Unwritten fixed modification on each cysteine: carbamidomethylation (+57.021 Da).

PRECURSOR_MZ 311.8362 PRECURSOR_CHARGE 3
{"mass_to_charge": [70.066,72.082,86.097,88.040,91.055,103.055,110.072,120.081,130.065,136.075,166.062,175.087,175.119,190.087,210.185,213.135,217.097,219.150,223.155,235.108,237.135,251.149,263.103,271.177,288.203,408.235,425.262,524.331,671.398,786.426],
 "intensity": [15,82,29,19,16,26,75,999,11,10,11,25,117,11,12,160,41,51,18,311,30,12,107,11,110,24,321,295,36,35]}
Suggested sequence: FDFVHLR (high, 98%)
Theoretical neutral mass: 932.4868 Da | Error: -0.1 ppm | Precursor neutral mass: 932.487 Da | Cleavage: one end was not made by the enzyme | Order taken from the database: none
Assignments:
immonium V	72.082
immonium L/I	86.097
immonium D	88.040
immonium H	110.072
immonium F	120.081
y1	175.119
y3 2+	213.135
int HL-CO	223.155
a2	235.108
int VH	237.135
int HL	251.149
b2	263.103
y2-NH3	271.177
y2	288.203
y3-NH3	408.235
y3	425.262
y4	524.331
y5	671.398
y6	786.426

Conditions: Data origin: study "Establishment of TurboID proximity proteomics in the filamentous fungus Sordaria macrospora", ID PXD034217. The specimen is from Sordaria macrospora. Sample details: material: mycelium; medium: Sordaria Westergaard's medium with 50 nM biotin and 40 mg/L arginine; time: 4 days growth; treatment: biotin boost 10 µM, 30 min; extract: biotin affinity purification (Strep-Tactin). Digestion enzyme: trypsin. Run on Q Exactive HF. Processing: isotope clusters collapsed and converted to charge 1; other peaks left as measured.